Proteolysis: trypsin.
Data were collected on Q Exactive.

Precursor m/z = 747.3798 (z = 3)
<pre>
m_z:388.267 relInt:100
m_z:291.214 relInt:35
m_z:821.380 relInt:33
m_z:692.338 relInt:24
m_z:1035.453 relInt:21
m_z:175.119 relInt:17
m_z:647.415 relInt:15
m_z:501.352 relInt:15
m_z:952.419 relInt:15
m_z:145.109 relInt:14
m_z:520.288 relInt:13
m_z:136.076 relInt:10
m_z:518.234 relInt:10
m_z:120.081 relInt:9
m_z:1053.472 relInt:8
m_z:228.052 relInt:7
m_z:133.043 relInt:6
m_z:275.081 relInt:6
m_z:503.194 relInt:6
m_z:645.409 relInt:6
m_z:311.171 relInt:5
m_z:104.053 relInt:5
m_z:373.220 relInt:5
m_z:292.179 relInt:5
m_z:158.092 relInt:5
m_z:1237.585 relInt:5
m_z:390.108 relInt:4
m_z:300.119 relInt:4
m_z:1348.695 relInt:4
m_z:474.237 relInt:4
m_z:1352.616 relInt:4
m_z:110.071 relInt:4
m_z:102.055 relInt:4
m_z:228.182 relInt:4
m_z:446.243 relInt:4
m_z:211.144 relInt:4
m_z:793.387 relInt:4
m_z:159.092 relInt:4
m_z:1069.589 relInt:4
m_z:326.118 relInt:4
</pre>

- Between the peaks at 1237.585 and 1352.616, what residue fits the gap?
  The peaks are 115.031 apart, matching aspartate (D) with residue mass 115.027.

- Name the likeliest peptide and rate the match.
  [+144.1021]-FLDGDEMTLADC[+57.0215]NLLPK[+144.1021]
Est. probability: 0.99

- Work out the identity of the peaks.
  291.214 [y1]; 388.267 [y2]; 501.352 [y3]; 292.179 [b1]; 520.288 [b3]; 692.338 [b5]; 821.380 [b6]; 952.419 [b7]; 1053.472 [b8]; 1237.585 [b10]; 1352.616 [b11]; 1035.453 [b8-18]; 793.387 [a6]; 211.144 [LP internal]; 275.081 [C[+57.0215]N internal]; 390.108 [DC[+57.0215]N internal]; 503.194 [DC[+57.0215]NL internal]; 102.055 [imm(E)]; 104.053 [imm(M)]; 120.081 [imm(F)]; 133.043 [imm(C(cam))]; 145.109 [cleaved tag]

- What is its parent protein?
  Chloride intracellular channel protein 4 (Clic4, Q9QYB1), residues 178 to 194.